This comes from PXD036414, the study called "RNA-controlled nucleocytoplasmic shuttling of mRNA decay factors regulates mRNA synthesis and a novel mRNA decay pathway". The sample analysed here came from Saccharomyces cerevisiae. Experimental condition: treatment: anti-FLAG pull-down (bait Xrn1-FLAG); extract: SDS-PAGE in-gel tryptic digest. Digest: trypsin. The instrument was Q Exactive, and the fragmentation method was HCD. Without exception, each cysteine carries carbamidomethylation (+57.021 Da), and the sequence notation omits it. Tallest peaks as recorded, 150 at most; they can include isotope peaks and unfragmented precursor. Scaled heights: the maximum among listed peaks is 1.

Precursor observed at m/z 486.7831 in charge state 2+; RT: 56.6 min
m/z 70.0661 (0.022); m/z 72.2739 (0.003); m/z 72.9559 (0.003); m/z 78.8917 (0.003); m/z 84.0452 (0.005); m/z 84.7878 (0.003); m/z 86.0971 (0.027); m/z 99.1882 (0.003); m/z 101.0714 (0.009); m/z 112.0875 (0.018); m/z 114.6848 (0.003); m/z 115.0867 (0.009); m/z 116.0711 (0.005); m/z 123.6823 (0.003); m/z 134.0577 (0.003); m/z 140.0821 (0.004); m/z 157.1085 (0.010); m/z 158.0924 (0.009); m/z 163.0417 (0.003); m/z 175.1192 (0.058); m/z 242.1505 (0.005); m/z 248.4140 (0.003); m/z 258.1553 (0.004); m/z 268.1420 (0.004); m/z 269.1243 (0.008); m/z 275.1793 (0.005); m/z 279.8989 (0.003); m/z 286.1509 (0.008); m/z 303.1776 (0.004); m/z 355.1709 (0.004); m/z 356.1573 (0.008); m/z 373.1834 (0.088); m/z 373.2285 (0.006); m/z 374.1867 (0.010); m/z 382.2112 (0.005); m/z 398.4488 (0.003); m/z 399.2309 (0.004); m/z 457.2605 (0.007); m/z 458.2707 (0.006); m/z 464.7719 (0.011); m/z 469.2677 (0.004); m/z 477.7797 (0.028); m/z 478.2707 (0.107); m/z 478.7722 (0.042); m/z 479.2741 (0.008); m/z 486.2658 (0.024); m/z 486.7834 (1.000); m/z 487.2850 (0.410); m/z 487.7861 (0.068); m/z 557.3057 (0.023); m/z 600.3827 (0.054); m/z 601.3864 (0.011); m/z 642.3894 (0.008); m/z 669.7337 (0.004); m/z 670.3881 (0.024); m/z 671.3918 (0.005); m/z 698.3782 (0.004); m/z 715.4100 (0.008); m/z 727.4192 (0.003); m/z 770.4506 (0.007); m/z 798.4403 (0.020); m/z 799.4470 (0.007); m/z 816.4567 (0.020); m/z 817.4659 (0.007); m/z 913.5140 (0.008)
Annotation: 175.1192 = y1 | 303.1776 = y2 | 600.3827 = y5 | 715.4100 = y6 | 816.4567 = y7 | 258.1553 = b2 | 373.1834 = b3 | 557.3057 = b5 | 670.3881 = b6 | 798.4403 = b7 | 157.1085 = y1-18 | 158.0924 = y1-17 | 286.1509 = y2-17 | 399.2309 = y3-17 | 698.3782 = y6-17 | 355.1709 = b3-18 | 356.1573 = b3-17 | 642.3894 = a6 | 770.4506 = a7 | 477.7797 = prec-18(2+) | 478.2707 = prec-17(2+) | 486.7834 = prec(2+) | 242.1505 = internal-LQ | 84.0452 = immonium Q-17 | 86.0971 = immonium L/I | 101.0714 = immonium Q | 112.0875 = immonium R-17 | 374.1867 = b3 M+1 | 478.7722 = prec-17(2+) M+1 | 479.2741 = prec-17(2+) M+2 | 487.2850 = prec(2+) M+1 | 487.7861 = prec(2+) M+2 | 601.3864 = y5 M+1 | 671.3918 = b6 M+1 | 799.4470 = b7 M+1 | 817.4659 = y7 M+1
Candidate peptides:
- RTDIALQR (prob. 99%)
Calculated monoisotopic mass: 971.5512 Da; Neutral mass: 971.552 Da; Residues whose order the peaks leave open: I4-A5